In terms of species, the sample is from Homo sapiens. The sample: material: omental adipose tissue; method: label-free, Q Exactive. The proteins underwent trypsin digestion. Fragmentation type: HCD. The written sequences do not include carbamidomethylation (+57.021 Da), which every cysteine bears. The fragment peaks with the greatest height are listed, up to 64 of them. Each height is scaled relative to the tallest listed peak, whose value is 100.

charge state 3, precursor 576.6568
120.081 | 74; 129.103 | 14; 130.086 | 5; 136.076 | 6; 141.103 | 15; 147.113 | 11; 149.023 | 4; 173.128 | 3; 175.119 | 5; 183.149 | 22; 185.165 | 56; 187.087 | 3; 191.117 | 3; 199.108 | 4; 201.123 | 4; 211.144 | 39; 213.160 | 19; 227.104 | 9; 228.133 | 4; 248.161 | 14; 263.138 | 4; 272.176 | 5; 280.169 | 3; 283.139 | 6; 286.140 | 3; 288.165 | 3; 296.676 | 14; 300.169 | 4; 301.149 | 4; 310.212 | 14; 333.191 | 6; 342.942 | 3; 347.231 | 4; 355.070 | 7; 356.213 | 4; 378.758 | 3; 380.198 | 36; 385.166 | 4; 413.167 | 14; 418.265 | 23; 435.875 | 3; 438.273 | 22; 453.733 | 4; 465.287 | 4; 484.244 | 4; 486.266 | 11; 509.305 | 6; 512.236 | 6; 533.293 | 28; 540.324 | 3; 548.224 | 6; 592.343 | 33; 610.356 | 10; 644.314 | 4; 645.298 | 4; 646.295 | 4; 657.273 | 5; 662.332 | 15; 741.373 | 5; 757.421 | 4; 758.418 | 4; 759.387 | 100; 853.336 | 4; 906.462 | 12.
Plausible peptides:
1. LVPLVQATFPEN[+0.9840]AVTK	0.99
Matched intensity: 76%
Bonds covered: 10 of 15
Organism: Homo sapiens
Precursor neutral mass: 1726.949 Da
Residues whose order the peaks leave open: L1-V2, L4-T8
What each peak is:
120.08 immonium F
129.10 y1-H2O
130.09 y1-NH3
147.11 y1
183.15 internal PL-CO
185.17 a2
199.11 internal PE-CO
201.12 y4-NH3²⁺
211.14 internal PL
213.16 b2
227.10 internal PE
228.13 internal VQ
248.16 y2
283.14 internal QAT-H2O
286.14 internal N[+0.9840]AV
301.15 internal QAT
310.21 b3
347.23 y3
380.20 y7²⁺
413.17 internal PEN[+0.9840]A
418.27 y4
438.27 internal PLVQ
453.73 y8²⁺
509.31 internal PLVQA
512.24 internal PEN[+0.9840]AV
533.29 y5
610.36 internal PLVQAT
662.33 y6
741.37 y7-H2O
759.39 y7
906.46 y8